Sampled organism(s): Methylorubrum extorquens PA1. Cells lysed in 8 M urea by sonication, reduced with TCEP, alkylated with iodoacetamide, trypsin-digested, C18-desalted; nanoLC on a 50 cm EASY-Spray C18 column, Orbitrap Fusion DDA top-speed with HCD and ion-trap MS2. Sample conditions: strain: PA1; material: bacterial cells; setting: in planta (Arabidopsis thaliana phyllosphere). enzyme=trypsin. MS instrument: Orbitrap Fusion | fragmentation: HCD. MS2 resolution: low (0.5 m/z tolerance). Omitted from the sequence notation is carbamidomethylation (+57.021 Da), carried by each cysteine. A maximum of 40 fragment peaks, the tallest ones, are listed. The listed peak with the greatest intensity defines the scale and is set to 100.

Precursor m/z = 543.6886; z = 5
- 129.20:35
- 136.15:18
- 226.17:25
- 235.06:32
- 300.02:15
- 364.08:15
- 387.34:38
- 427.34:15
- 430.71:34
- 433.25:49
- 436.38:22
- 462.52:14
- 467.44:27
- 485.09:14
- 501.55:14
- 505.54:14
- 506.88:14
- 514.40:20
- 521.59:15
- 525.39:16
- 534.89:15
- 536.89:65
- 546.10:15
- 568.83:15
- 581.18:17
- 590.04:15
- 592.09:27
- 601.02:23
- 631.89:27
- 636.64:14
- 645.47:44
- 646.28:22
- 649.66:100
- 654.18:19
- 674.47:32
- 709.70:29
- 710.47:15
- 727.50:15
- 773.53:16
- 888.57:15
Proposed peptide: VYKGAAHPHEAQQPQALDVGSLNRK
P(correct): 99%
PTMs: none | Chemical formula: C118H188N38O36 | Mass error: +0.7 ppm | Share of listed intensity explained: 50% | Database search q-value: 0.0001 | From protein: Large ribosomal subunit protein uL13 (rplM, A9W605) | Location: 125-149 | Organism: Methylorubrum extorquens | Precursor neutral mass: 2713.407 Da | Order taken from the database: V1-H7, P8-E10, A11-Q12, Q15-L17, G20-K25
Peaks accounted for:
mz,ion
674.47,y6
773.53,y7
387.34,y7^2
888.57,y8
601.02,y11^2
649.66,y12^2
433.25,y12^3
727.50,b7
546.10,b10^2
645.47,b12^2
430.71,b12^3
709.70,b13^2
129.20,y1-H2O
235.06,a2
136.15,Imm-Y